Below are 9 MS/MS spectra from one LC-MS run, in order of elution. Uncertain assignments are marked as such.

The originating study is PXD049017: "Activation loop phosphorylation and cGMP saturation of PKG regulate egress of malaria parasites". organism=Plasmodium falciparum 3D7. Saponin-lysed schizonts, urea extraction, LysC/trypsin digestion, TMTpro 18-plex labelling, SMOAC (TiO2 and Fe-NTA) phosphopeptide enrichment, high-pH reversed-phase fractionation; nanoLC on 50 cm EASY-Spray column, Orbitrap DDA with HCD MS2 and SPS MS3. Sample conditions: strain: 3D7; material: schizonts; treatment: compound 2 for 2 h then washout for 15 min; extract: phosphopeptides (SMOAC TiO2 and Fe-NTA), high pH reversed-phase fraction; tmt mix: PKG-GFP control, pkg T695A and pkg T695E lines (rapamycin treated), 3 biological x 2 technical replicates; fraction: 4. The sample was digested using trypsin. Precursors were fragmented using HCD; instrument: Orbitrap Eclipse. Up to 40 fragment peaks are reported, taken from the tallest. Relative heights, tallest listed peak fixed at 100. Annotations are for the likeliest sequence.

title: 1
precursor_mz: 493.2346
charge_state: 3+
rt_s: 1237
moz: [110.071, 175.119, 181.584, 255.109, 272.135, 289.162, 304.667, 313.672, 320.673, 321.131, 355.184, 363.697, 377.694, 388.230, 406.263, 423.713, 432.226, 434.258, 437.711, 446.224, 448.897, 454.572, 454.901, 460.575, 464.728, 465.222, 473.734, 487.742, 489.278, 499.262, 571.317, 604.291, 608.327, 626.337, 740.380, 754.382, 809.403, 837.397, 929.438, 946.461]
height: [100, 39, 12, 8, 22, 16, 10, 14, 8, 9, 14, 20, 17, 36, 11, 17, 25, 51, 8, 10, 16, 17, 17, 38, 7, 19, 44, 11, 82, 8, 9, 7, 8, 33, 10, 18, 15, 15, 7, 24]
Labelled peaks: 175.119 is y1 +R, 289.162 is y2 +N, 388.230 is y3 +V, 489.278 is y4 +T, 626.337 is y5 +H, 313.672 is y5²⁺, 740.380 is y6 +N, 434.258 is b1 +(+304.21)-E, 571.317 is b2 +H, 272.135 is y2-NH3, 608.327 is y5-H2O, 304.667 is y5-H2O²⁺, 809.403 is y7-H3PO4, 946.461 is y8-H3PO4, 473.734 is y8-H3PO4²⁺, 320.673 is b3-H3PO4²⁺, 754.382 is b4-H3PO4, 377.694 is b4-H3PO4²⁺, 446.224 is b5-H3PO4²⁺, 406.263 is a1, 460.575 is p-H3PO4³⁺, 110.071 is immonium H
ID: (+304.21)-EHS(+79.97)NHTVNR (confidence 99%)
Modifications: a TMTpro tag on the N-terminus and phosphorylation on S3
Molecular formula: C51[13C]7H94N19[15N]2O22P
Calculated monoisotopic mass: 1476.6795 Da
Species: Plasmodium falciparum

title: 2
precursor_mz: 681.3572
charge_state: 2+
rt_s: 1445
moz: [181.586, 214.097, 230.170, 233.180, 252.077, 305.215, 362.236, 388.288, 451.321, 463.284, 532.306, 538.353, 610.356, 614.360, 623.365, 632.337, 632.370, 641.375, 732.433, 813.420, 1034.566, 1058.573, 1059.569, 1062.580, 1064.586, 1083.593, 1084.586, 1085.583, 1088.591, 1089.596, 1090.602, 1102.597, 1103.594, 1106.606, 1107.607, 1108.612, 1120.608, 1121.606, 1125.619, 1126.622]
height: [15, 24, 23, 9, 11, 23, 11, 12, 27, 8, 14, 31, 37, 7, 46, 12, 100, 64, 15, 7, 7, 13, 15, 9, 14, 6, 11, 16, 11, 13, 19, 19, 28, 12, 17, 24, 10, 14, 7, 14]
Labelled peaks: 451.321 is y1 +K(+304.21), 538.353 is y2 +S, 732.433 is y4 +GH, 362.236 is b1 +(+304.21)-G, 463.284 is b2 +T, 532.306 is b3-H3PO4, 813.420 is b6-H3PO4, 632.370 is p-H3PO4²⁺, 305.215 is whole tag
ID: (+304.21)-GTS(+79.97)GHSK(+304.21) (confidence 98%)
Modifications: a TMTpro tag on the N-terminus, phosphorylation on S3 and a TMTpro tag on K7
Molecular formula: C42[13C]14H95N12[15N]4O20P
Calculated monoisotopic mass: 1360.6997 Da
Species: Plasmodium falciparum

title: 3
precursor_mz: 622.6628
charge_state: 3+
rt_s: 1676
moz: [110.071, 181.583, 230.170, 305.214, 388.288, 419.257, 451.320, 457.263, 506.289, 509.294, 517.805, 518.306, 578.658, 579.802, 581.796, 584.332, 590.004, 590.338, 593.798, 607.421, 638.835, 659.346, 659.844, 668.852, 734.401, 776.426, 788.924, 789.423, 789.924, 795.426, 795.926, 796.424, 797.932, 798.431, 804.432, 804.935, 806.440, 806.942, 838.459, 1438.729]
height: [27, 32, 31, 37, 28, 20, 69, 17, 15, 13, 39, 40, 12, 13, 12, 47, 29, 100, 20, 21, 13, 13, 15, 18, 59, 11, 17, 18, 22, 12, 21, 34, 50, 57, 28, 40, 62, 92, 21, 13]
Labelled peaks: 451.320 is y1 +K(+304.21), 607.421 is y2 +R, 419.257 is b1 +(+304.21)-N, 506.289 is b2 +S, 734.401 is b4 +ID, 517.805 is y6-H3PO4²⁺, 659.346 is b9-H3PO4²⁺, 590.004 is p-H3PO4³⁺, 305.214 is whole tag, 518.306 is y6-H3PO4²⁺ 13C, 659.844 is b9-H3PO4²⁺ 13C
ID: (+304.21)-NSIDS(+79.97)SRDRK(+304.21) (confidence 50%); or (+304.21)-NSIDSS(+79.97)RDRK(+304.21) (confidence 50%)
Species: Plasmodium falciparum

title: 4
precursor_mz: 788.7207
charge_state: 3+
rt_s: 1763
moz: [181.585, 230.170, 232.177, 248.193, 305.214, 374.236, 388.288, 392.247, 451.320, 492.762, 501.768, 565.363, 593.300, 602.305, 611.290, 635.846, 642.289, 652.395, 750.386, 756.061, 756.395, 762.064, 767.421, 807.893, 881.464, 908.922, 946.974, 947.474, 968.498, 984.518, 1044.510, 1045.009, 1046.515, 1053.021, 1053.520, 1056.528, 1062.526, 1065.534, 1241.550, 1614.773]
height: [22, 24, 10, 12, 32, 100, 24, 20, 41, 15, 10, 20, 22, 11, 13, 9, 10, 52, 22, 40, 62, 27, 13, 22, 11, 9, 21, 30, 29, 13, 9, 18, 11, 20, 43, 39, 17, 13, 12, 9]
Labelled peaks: 451.320 is y1 +K(+304.21), 565.363 is y2 +N, 652.395 is y3 +S, 767.421 is y4 +D, 881.464 is y5 +N, 968.498 is y6 +S, 946.974 is y14²⁺, 642.289 is b8²⁺, 984.518 is b6-H3PO4, 492.762 is b6-H3PO4²⁺, 593.300 is b8-H3PO4²⁺, 1614.773 is b12-H3PO4, 807.893 is b12-H3PO4²⁺, 756.061 is p-H3PO4³⁺, 611.290 is int. PQRND, 305.214 is whole tag, 756.395 is p-H3PO4³⁺ 13C, 947.474 is y14²⁺ 13C
ID: (+304.21)-S(+79.97)PQRNDSNISNDSNK(+304.21) (confidence 98%)
Modifications: a TMTpro tag on the N-terminus, phosphorylation on S1 and a TMTpro tag on K15
Molecular formula: C80[13C]14H157N26[15N]4O38P
Calculated monoisotopic mass: 2363.1364 Da
Species: Plasmodium falciparum

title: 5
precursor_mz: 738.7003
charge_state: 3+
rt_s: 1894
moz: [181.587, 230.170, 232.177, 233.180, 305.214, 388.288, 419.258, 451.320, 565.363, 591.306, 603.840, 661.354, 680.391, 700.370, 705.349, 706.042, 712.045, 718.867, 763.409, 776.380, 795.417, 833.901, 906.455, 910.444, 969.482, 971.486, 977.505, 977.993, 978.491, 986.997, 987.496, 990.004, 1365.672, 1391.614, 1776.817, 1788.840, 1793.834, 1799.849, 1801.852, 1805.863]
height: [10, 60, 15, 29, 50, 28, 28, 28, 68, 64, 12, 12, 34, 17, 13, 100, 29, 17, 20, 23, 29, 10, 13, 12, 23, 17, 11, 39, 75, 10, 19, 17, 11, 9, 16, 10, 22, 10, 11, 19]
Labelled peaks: 451.320 is y1 +K(+304.21), 565.363 is y2 +N, 680.391 is y3 +D, 795.417 is y4 +D, 910.444 is y5 +D, 419.258 is b1 +(+304.21)-N, 591.306 is b3 +GD, 705.349 is b4 +N, 763.409 is y8-H3PO4²⁺, 603.840 is b6-H3PO4²⁺, 661.354 is b7-H3PO4²⁺, 718.867 is b8-H3PO4²⁺, 776.380 is b9-H3PO4²⁺, 706.042 is p-H3PO4³⁺, 305.214 is whole tag
ID: (+304.21)-NGDNK(+304.21)S(+79.97)DDDNK(+304.21) (confidence 99%)
Modifications: a TMTpro tag on the N-terminus, a TMTpro tag on K5, phosphorylation on S6 and a TMTpro tag on K11
Molecular formula: C69[13C]21H148N19[15N]6O36P
Calculated monoisotopic mass: 2213.0783 Da
Species: Plasmodium falciparum

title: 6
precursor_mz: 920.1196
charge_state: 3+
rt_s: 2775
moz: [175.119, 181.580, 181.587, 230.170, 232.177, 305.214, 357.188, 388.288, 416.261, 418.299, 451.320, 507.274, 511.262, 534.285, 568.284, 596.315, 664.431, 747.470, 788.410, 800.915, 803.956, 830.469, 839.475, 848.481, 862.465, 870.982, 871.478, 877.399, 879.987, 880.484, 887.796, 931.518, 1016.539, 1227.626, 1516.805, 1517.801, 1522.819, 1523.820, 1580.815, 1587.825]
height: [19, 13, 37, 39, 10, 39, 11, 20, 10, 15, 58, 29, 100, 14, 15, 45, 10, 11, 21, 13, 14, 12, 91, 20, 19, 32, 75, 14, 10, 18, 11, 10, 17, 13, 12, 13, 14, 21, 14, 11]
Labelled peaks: 451.320 is y1 +K(+304.21), 534.285 is b2 +(+304.21)-ND, 800.915 is b8²⁺, 931.518 is y6-H3PO4, 305.214 is whole tag
ID: (+304.21)-NDNNYK(+304.21)QDEPS(+79.97)ENAK(+304.21) (confidence 90%)
Modifications: a TMTpro tag on the N-terminus, a TMTpro tag on K6, phosphorylation on S11 and a TMTpro tag on K15
Molecular formula: C95[13C]21H184N25[15N]6O43P
Calculated monoisotopic mass: 2757.3429 Da
Species: Plasmodium falciparum

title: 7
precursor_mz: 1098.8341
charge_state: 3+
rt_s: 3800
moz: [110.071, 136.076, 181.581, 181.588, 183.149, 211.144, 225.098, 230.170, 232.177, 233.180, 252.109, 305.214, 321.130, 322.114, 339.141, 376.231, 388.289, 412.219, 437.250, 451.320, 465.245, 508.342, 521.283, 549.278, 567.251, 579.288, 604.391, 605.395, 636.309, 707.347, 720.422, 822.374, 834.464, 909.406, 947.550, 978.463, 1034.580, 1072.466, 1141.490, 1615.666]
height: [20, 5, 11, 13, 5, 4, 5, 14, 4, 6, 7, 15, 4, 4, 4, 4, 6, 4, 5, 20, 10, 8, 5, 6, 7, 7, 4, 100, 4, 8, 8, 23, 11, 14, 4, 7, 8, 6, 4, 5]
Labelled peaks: 451.320 is y1 +K(+304.21), 508.342 is y2 +G, 605.395 is y3 +P, 720.422 is y4 +D, 834.464 is y5 +N, 947.550 is y6 +I, 1034.580 is y7 +S, 465.245 is b1 +(+304.21)-C(+57.02), 579.288 is b2 +N, 707.347 is b3 +Q, 822.374 is b4 +D, 909.406 is b5 +S, 1072.466 is b6 +Y, 1141.490 is b7-H3PO4, 437.250 is a1, 183.149 is int. PL-CO, 211.144 is int. PL, 225.098 is int. HS, 252.109 is int. NH, 321.130 is int. SNH-H2O, 339.141 is int. SNH, 412.219 is int. PLSN, 549.278 is int. PLSNH, 636.309 is int. PLSNHS, 110.071 is immonium H, 136.076 is immonium Y, 305.214 is whole tag
ID: (+304.21)-C(+57.02)NQDSYS(+79.97)TNEEPLSNHSINDPGK(+304.21) (confidence 50%); or (+304.21)-C(+57.02)NQDSYSTNEEPLS(+79.97)NHSINDPGK(+304.21) (confidence 35%); or (+304.21)-C(+57.02)NQDSYST(+79.97)NEEPLSNHSINDPGK(+304.21) (confidence 10%)
Species: Plasmodium falciparum

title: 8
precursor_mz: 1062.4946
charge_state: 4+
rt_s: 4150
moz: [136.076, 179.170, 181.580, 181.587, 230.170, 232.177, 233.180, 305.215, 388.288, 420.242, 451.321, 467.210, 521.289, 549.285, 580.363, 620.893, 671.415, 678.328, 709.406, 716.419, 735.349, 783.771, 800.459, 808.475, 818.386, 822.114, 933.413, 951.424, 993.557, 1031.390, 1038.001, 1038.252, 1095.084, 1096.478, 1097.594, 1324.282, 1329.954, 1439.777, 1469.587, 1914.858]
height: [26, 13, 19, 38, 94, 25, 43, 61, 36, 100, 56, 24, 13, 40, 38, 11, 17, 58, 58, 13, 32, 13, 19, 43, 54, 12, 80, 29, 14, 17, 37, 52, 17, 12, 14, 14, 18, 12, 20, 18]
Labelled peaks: 451.321 is y1 +K(+304.21), 580.363 is y2 +E, 709.406 is y3 +E, 808.475 is y4 +V, 620.893 is y5²⁺ +K(+304.21), 671.415 is y6²⁺ +T, 800.459 is y8²⁺ +EE, 716.419 is y10³⁺ +K(+304.21)D, 783.771 is y12³⁺ +SD, 822.114 is y13³⁺ +D, 420.242 is b1 +(+304.21)-D, 549.285 is b2 +E, 678.328 is b3 +E, 735.349 is b4 +G, 1031.390 is b6 +T(+79.97)D, 818.386 is b5-H3PO4, 933.413 is b6-H3PO4, 1096.478 is b7-H3PO4, 1469.587 is b10-H3PO4, 521.289 is a2, 1038.001 is p-H3PO4⁴⁺, 136.076 is immonium Y, 305.215 is whole tag, 1038.252 is p-H3PO4⁴⁺ 13C
ID: (+304.21)-DEEGT(+79.97)DYEEDTDDSDK(+304.21)DEETK(+304.21)VEEK(+304.21) (confidence 98%)
Modifications: a TMTpro tag on the N-terminus, phosphorylation on T5, a TMTpro tag on K16, a TMTpro tag on K21 and a TMTpro tag on K25
Molecular formula: C149[13C]28H277N32[15N]8O76P
Calculated monoisotopic mass: 4245.9480 Da
Species: Plasmodium falciparum

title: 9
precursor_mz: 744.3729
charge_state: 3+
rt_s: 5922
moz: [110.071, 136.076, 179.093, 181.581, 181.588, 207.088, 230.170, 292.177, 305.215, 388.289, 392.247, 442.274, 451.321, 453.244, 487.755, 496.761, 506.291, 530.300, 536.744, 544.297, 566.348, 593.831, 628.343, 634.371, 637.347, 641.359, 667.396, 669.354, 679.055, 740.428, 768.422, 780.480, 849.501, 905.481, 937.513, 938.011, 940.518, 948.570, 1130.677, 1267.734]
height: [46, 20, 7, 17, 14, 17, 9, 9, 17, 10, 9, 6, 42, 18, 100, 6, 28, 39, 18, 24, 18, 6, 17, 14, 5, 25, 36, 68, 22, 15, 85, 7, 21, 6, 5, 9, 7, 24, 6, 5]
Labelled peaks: 451.321 is y1 +K(+304.21), 566.348 is y2 +D, 667.396 is y3 +T, 780.480 is y4 +I, 392.247 is b1 +(+304.21)-S, 506.291 is b2 +N, 669.354 is b3 +Y, 768.422 is b4 +V, 905.481 is b5 +H, 453.244 is b5²⁺, 536.744 is b6²⁺ +S(+79.97), 849.501 is y5-H3PO4, 948.570 is y6-H3PO4, 487.755 is b6-H3PO4²⁺, 544.297 is b7-H3PO4²⁺, 593.831 is b8-H3PO4²⁺, 641.359 is a3, 740.428 is a4, 110.071 is immonium H, 136.076 is immonium Y, 305.215 is whole tag
ID: (+304.21)-SNYVHS(+79.97)IVS(+79.97)ITDK(+304.21) (confidence 99%)
Modifications: a TMTpro tag on the N-terminus, phosphorylation on S6, phosphorylation on S9 and a TMTpro tag on K13
Molecular formula: C80[13C]14H155N19[15N]4O34P2
Calculated monoisotopic mass: 2230.0933 Da
Species: Plasmodium falciparum